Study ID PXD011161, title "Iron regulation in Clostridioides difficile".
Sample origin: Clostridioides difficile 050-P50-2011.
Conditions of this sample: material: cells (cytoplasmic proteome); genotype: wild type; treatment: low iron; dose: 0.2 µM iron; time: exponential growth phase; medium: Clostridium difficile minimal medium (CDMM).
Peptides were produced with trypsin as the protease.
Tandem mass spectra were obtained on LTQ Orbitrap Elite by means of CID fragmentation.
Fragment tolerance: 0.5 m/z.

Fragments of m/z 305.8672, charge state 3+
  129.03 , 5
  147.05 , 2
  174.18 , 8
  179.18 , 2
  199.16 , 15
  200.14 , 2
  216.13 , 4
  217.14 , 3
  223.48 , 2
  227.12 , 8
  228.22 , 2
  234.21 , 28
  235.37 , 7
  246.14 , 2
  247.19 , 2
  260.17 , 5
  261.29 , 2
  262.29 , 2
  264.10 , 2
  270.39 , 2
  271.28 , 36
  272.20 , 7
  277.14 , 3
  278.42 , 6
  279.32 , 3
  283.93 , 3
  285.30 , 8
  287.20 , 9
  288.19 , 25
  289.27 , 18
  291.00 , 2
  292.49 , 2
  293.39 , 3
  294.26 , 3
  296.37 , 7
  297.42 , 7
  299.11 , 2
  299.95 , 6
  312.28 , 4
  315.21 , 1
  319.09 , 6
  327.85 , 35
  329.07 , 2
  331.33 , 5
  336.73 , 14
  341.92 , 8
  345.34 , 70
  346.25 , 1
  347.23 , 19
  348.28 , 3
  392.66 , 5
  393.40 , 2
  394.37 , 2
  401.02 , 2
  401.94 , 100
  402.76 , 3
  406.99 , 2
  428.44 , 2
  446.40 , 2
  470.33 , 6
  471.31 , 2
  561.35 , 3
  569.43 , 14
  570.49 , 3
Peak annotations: y2 at 234.21 | y3 at 347.23 | y5 at 561.35 | y6++ at 345.34 | y7++ at 401.94 | b4 at 470.33 | b5 at 569.43 | b5++ at 285.30 | y2-H2O at 216.13 | a2 at 199.16 | b4 isotope at 471.31 | b5 isotope at 570.49
Peptide call: LIKDVLSK (prob. 0.99)
Modifications: none
Molecular formula: C42H78N10O12
Calculated monoisotopic mass: 914.5801 Da
Mass error: -0.3 ppm
Cleavages seen: 6 of 7
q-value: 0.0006
Measured neutral mass: 914.580 Da
Order taken from the database: S7-K8